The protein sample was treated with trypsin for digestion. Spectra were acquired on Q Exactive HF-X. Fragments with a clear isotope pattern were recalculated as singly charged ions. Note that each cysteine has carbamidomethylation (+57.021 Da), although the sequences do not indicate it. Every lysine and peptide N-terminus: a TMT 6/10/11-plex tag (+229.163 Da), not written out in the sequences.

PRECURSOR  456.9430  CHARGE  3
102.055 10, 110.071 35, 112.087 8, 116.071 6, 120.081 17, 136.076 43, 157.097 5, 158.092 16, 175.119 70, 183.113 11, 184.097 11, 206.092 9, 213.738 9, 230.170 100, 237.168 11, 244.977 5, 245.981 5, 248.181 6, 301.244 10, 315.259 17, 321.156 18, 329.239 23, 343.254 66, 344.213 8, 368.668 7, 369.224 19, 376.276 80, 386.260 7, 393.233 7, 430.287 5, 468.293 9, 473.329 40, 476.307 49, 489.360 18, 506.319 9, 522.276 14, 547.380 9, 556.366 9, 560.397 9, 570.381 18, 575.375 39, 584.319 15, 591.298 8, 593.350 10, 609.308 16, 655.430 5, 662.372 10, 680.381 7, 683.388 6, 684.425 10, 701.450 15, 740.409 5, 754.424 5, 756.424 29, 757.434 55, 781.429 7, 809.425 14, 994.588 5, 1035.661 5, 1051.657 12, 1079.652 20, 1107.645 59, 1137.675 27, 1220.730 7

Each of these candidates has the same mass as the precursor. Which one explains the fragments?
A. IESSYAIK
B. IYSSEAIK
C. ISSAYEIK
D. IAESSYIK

Answer: B

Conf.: 99%
Annotation: 102.055: immonium E, 136.076: immonium Y, 230.170: tag ion, 315.259: a1, 343.254: b1, 376.276: y1, 489.360: y2, 506.319: b2, 560.397: y3, 593.350: b3, 662.372: b4-H2O, 680.381: b4, 781.429: a5, 809.425: b5